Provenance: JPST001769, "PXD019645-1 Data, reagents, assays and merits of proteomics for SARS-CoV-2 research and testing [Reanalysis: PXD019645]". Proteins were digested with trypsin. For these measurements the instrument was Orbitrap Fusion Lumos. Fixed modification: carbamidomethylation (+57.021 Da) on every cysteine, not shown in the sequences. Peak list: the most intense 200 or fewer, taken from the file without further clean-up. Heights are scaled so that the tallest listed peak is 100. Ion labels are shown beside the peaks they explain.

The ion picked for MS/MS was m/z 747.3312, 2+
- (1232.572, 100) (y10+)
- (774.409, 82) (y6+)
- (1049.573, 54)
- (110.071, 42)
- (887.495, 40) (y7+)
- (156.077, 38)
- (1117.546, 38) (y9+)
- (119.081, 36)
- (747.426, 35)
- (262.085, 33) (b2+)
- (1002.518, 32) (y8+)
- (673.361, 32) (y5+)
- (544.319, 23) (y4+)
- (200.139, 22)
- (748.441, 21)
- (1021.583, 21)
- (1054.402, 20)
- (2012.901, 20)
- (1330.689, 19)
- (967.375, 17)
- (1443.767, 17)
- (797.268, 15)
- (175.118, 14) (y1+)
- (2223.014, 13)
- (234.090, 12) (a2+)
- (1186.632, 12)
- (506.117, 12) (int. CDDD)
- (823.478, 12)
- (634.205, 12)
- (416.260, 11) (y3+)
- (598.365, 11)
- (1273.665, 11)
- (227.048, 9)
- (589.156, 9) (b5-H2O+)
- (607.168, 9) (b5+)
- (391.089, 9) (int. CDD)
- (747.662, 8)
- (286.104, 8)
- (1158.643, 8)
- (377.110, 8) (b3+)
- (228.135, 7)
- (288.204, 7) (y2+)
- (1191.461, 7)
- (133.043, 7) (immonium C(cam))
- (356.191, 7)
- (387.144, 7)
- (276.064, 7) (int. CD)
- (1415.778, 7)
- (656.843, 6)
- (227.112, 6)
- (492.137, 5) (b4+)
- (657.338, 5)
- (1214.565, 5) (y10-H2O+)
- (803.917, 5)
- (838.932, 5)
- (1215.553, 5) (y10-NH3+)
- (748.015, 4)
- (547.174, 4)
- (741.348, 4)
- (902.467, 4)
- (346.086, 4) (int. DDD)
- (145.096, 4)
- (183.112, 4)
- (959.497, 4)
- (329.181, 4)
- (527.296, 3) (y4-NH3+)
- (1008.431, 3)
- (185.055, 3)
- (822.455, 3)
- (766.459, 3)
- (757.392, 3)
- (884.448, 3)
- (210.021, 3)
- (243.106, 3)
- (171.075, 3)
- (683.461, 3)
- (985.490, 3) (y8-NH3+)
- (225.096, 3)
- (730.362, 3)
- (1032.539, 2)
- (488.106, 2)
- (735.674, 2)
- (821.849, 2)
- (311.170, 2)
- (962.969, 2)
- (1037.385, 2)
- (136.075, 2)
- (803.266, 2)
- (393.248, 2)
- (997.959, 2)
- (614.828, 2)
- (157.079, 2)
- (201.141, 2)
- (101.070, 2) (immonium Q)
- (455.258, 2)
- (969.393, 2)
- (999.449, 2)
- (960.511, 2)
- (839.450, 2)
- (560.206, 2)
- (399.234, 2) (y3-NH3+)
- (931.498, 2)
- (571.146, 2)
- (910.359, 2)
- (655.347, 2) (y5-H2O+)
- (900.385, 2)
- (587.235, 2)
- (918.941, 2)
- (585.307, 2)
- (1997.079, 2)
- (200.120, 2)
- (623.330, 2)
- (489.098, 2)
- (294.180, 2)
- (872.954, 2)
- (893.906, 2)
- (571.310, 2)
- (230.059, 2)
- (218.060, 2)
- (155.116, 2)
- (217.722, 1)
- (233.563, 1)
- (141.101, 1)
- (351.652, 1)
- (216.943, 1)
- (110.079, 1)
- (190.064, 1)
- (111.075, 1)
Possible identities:
1. TCDDDLTEQQLR | 99%
Molecular formula: C58H96N18O26S
Calculated monoisotopic mass: 1492.6464 Da
Precursor error: +1.0 ppm
Share of listed intensity explained: 42%
Bond coverage: 10 of 11
Observed mass: 1492.648 Da